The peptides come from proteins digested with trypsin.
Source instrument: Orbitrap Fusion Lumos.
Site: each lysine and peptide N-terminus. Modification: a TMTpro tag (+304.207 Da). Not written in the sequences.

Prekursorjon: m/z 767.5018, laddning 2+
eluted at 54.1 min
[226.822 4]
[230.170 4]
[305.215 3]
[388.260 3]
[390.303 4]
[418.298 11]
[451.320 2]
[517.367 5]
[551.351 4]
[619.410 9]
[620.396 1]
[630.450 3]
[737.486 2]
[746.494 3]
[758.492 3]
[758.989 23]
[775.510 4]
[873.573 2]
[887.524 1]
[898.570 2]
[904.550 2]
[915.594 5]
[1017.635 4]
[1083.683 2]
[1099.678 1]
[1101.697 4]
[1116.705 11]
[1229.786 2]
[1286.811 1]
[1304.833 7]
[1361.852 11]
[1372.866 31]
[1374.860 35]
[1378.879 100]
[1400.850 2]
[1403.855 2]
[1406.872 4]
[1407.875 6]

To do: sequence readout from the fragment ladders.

Precursor (2+) at m/z 767.5018: neutral mass 1532.989 Da.

y series, reading in from the C-terminus, initial value water plus a proton (19.018):
y1 451.320: +432.302 = K(+304.21)
y3 619.410: +168.090 = a gap that may be A + P (this step gives no order)
y4 775.510: +156.100 = R
y5 904.550: +129.040 = E
y6 1017.635: +113.085 = L/I
y7 1116.705: +99.070 = V
Subtract the last y ion from the whole peptide (MH+): 417.29 = L/I with the terminal +304.21

b series, N-terminal end first, starting from the mass of a proton (1.007):
b1 418.298: +417.291 = L/I with the terminal +304.21
b2 517.367: +99.069 = V
b3 630.450: +113.083 = L/I
b5 915.594: +285.144 = a gap that may be E + R, or V + W (this step gives no order)
b7 1083.683: +168.089 = a gap that may be A + P (this step gives no order)
MH+ minus water minus the last b ion: 432.30 = K(+304.21)

The steps fix LVLER[168.089 Da]K, where a mass stands for residues that they leave open. Any L could be I.

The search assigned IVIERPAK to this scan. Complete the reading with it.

168.089 Da is PA, whose residues add up to 168.090.
Whole peptide: calculated 1532.990 Da, measured 1532.989.

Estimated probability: 0.99
Interpreted peaks: y1 (451.320), y3 (619.410), y4 (775.510), y4²⁺ (388.260), y5 (904.550), y6 (1017.635), y7 (1116.705), b1 (418.298), b2 (517.367), b3 (630.450), b5 (915.594), b7 (1083.683), y5-NH3 (887.524), y7-NH3 (1099.678), b5-NH3 (898.570), a1 (390.303), precursor-H2O²⁺ (758.492), precursor-NH3²⁺ (758.989), intact tag (305.215)